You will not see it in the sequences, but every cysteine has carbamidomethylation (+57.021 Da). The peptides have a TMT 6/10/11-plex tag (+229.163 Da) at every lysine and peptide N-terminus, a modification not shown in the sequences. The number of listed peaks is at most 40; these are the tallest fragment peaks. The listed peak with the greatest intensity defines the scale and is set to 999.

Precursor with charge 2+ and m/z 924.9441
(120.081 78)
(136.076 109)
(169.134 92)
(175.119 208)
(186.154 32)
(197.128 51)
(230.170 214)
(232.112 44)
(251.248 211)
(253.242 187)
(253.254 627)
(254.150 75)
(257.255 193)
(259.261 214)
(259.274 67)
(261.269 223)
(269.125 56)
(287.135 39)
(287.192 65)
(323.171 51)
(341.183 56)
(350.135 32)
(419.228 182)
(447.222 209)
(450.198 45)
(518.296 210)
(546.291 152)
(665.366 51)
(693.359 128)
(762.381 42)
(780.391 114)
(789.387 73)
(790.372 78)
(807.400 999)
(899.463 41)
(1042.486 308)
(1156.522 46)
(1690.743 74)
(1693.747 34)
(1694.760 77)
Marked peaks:
y1 +R	175.119
y7	807.400
y10 +SFD	1156.522
b1 +G	287.192
b2 +C	447.222
b3 +V	546.291
b4 +F	693.359
b5 +S	780.391
b7 +FD	1042.486
y2-NH3	287.135
y3-NH3	450.198
y7-H2O	789.387
y7-NH3	790.372
b5-H2O	762.381
a2	419.228
a3	518.296
a4	665.366
int(PV-CO)	169.134
int(PV)	197.128
int(PVG)	254.150
int(PVGS)	341.183
int(SFD)	350.135
imm. F	120.081
imm. Y	136.076
cleaved tag	230.170
Matches: {"GCVFSFDPVGSYER": "99%"}
Modified residues: only the fixed ones; Molecular formula: C80[13C]4H122N19[15N]O25S; Calculated mass: 1847.8715 Da; Explained intensity: 63%; Bond coverage: 7 of 13; Source protein: Proteasome subunit beta (MGAL_10B001090, A0A8B6C1U6); Protein positions: 139-152; Organism: Mytilus galloprovincialis; Precursor neutral mass: 1847.874 Da

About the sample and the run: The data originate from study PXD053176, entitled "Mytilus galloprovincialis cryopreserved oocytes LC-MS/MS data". Sample from Mytilus galloprovincialis. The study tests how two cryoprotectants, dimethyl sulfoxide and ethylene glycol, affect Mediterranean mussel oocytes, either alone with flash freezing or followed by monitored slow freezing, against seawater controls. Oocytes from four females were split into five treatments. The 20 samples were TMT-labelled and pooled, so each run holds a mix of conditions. Recorded for this sample: material: oocytes; multiplexed conditions: seawater control, DMSO 1.5 M, ethylene glycol 1.5 M, each cryoprotectant with flash freezing or monitored slow freezing; fraction: 4. Proteolysis was carried out with trypsin. Acquired on LTQ Orbitrap Elite.